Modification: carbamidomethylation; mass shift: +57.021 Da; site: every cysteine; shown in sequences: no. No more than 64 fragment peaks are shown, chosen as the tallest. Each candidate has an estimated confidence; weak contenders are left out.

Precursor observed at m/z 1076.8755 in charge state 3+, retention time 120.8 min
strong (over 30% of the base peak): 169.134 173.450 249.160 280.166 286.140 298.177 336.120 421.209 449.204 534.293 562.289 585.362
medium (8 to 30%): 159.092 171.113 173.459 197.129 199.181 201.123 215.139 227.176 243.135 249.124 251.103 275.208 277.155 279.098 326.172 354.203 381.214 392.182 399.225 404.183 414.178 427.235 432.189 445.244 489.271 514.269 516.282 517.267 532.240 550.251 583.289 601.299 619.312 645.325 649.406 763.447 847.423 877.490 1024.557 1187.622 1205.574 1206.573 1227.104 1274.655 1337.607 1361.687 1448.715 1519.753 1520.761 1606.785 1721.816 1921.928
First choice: LGDYILTPVTFSSIDSASSSYFNNNFIKK
Match confidence: 0.99
Other contenders: none in contention
PTMs: none
Chemical formula: C148H222N34O47
Error: +0.6 ppm
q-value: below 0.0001
Protein: Uncharacterized protein (HMPREF0397_0878, D5RCE3)
Taxon: Fusobacterium nucleatum
Fragment annotation:
b3: 286.140
a4: 421.209
b4: 449.204
int GDY: 336.120
int TPV: 298.177
a5: 534.293
int TPV-18: 280.166
b5: 562.289
y14: 1606.785
y15: 1721.816
y12: 1448.715
y2: 275.208
y7: 877.490
int TPVT: 399.225
y11: 1361.687
y8: 1024.557
y10: 1274.655
b2: 171.113
int PVTF: 445.244
y6: 763.447
y22(2+): 1227.104
y9: 1187.622
int DYI: 392.182
int PVTFSS: 619.312
y17: 1921.928
y27-18(2+): 1520.761
y13: 1519.753
y5: 649.406

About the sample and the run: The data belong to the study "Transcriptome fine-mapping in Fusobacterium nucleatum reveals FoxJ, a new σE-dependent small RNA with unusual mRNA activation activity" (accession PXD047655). organism=Fusobacterium nucleatum subsp. nucleatum ATCC 23726. Recorded for this sample: strain: ATCC 23726; material: cells; genome: NZ_CP028109.1. Peptides were generated by digestion with trypsin. Spectra were acquired by HCD fragmentation; the instrument was Orbitrap Fusion.